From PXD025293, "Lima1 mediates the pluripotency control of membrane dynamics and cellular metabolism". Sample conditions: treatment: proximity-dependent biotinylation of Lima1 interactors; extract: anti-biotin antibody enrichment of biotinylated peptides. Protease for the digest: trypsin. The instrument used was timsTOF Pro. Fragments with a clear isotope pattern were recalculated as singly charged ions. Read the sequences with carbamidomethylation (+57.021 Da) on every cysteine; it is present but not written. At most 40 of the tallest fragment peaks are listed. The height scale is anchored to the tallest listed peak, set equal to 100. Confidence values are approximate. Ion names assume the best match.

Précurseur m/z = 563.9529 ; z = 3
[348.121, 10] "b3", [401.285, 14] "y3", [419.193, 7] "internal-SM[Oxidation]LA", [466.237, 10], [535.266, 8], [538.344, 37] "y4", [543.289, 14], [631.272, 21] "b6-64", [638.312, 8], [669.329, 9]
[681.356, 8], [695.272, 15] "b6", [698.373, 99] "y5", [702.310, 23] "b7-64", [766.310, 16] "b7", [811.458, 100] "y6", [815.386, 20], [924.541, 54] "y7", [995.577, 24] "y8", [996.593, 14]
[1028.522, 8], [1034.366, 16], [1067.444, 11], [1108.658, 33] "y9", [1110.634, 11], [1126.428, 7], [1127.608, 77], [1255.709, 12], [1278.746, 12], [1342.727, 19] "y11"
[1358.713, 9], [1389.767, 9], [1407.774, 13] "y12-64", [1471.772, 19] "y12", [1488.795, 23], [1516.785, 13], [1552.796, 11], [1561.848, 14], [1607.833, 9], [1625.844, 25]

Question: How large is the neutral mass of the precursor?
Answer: 1688.837 Da, found by subtracting 1.00728 from the m/z and multiplying the difference by 3.

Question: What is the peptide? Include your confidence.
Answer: M[Oxidation]AESM[Oxidation]LAILCHILR (secure, 99%)